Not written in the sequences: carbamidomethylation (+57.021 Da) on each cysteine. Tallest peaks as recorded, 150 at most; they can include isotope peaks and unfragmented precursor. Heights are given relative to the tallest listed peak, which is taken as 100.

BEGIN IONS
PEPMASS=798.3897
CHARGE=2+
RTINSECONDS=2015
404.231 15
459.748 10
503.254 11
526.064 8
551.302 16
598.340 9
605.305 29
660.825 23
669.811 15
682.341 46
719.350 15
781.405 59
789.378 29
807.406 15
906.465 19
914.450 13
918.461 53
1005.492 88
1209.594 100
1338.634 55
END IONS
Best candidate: GTVEGFSHVMFATGR
Est. probability: 99%
Modified residues: none
Precursor error: +5.4 ppm
Intensity explained: 90%
Bond coverage: 9 of 14
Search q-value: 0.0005
Precursor neutral mass: 1594.765 Da
Stretches of unproven order: G1-T2, G5-F6, A12-R15
Matched peaks: y4 (404.231); y9++ (503.254); y5 (551.302); y11++ (605.305); y12-H2O++ (660.825); y12++ (669.811); y6 (682.341); y13++ (719.350); y7 (781.405); precursor-H2O++ (789.378); b9 (914.450); y8 (918.461); y9 (1005.492); y11 (1209.594); y12 (1338.634)

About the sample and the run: Sample organism: Arabidopsis thaliana. Sample conditions: strain: Col-0; time: 2.5 weeks growth; medium: soil, 16 hour photoperiod. Digestion: trypsin. Measurements were performed with Q Exactive as the instrument.